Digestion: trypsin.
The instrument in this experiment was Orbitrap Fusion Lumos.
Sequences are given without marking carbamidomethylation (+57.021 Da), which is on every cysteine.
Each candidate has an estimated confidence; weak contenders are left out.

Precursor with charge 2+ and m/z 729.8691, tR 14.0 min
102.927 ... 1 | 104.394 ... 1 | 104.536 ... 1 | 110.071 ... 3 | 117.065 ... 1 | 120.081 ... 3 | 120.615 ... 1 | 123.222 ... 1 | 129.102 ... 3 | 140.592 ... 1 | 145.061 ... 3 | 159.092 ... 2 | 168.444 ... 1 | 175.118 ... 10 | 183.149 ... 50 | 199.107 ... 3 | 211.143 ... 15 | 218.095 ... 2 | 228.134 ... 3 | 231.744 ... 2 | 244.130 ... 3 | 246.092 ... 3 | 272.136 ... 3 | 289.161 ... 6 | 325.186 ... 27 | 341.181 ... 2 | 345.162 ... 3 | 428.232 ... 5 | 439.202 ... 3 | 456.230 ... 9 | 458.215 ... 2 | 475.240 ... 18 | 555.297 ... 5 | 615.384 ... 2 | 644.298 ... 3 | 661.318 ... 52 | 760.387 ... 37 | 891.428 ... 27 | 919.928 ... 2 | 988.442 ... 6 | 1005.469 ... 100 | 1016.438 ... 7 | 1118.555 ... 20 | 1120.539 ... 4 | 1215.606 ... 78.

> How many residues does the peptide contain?
12 residues in total.

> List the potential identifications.
SGVPINMVWWNR (prob. 0.99)

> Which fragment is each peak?
mz,ion
1005.469,y(7)
1215.606,y(9)
661.318,y(4)
183.149,PI-CO internal
760.387,y(5)
325.186,PIN internal
891.428,y(6)
1118.555,y(8)
475.240,y(3)
211.143,PI internal
175.118,y(1)
456.230,PINM internal
289.161,y(2)
988.442,y(7)-NH3
555.297,PINMV internal
644.298,y(4)-NH3
228.134,IN internal
244.130,b(3)
145.061,b(2)
246.092,NM internal
272.136,y(2)-NH3
341.181,b(4)
458.215,y(3)-NH3
159.092,W immonium
218.095,NM-CO internal
117.065,a(2)

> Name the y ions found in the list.
y1, y2, y3, y4, y5, y6, y7, y8 and y9.

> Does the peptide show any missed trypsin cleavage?
Missed sites: 0.